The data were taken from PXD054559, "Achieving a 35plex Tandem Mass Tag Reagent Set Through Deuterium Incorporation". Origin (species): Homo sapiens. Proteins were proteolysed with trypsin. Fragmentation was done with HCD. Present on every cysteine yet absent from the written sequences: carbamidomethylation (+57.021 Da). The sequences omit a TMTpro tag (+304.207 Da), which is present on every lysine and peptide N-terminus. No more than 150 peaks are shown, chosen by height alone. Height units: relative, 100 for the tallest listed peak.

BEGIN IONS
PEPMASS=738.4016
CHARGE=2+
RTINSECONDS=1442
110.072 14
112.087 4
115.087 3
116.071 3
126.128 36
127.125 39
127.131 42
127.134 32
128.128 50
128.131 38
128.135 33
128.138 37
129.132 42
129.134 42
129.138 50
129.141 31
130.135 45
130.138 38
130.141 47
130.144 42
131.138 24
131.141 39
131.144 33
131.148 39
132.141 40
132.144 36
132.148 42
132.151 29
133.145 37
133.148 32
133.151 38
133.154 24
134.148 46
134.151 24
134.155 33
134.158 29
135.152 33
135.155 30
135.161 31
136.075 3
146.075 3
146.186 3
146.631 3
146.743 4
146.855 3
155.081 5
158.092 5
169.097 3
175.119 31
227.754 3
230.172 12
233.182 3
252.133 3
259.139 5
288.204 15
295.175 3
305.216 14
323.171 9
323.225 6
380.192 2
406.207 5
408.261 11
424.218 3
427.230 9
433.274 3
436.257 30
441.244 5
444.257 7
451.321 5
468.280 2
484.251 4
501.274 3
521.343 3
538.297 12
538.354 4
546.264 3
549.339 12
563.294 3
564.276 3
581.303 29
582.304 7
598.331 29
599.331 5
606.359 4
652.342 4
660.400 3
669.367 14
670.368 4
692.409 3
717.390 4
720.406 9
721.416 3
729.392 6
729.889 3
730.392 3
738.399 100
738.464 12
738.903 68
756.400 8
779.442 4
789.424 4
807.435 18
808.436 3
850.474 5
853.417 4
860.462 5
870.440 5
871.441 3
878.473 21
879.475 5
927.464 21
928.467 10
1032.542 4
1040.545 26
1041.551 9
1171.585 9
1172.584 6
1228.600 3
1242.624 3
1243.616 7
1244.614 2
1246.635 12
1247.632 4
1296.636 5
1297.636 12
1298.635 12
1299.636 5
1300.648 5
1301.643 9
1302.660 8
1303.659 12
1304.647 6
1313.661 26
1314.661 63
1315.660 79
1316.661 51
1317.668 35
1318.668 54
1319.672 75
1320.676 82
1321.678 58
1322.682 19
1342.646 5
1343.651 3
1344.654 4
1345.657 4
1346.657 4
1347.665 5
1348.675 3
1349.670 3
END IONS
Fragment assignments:
738.399 p(2+)
738.903 p(2+) iso1
129.138 reporter ion
128.128 reporter ion
130.141 reporter ion
134.148 reporter ion
130.135 reporter ion
127.131 reporter ion
129.132 reporter ion
130.144 reporter ion
129.134 reporter ion
132.148 reporter ion
132.141 reporter ion
131.141 reporter ion
131.148 reporter ion
127.125 reporter ion
128.131 reporter ion
133.151 reporter ion
130.138 reporter ion
128.138 reporter ion
133.145 reporter ion
126.128 reporter ion
132.144 reporter ion
135.152 reporter ion
128.135 reporter ion
134.155 reporter ion
131.144 reporter ion
127.134 reporter ion
133.148 reporter ion
129.141 reporter ion
175.119 y1
135.161 reporter ion
436.257 b1
135.155 reporter ion
134.158 reporter ion
581.303 y6-NH3
598.331 y6
132.151 reporter ion
1040.545 y11
134.151 reporter ion
131.138 reporter ion
133.154 reporter ion
878.473 b6
927.464 y10
807.435 b5
305.216 whole tag
669.367 y7
549.339 b2
408.261 a1
928.467 y10 iso1
1041.551 y11 iso1
323.171 int APGP
720.406 b4
427.230 y4-NH3
756.400 y8
444.257 y4
582.304 y6-NH3 iso1
729.392 p-H2O(2+)
860.462 b6-H2O
158.092 y1-NH3
850.474 a6
870.440 y9
599.331 y6 iso1
259.139 y2-NH3
879.475 b6 iso1
1032.542 b8
652.342 y7-NH3
606.359 b3
853.417 y9-NH3
484.251 y5-NH3
789.424 b5-H2O
779.442 a5
112.087 Imm-R-NH3
670.368 y7 iso1
730.392 p-H2O(2+) iso2
424.218 int PGPAT
729.889 p-H2O(2+) iso1
252.133 int PGP
501.274 y5
808.436 b5 iso1
692.409 a4
871.441 y9 iso1
521.343 a2
Peptide: MLGNSAPGPATR
Probability correct: 99%
Modified residues: only the fixed ones
Chemical formula: C56[13C]7H107N17[15N]2O19S
Theoretical neutral mass: 1474.7887 Da
Mass error: -0.0 ppm
Matched intensity: 69%
Backbone bonds with an ion: 9 of 11
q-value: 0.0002
Residues whose order the peaks leave open: P9-T11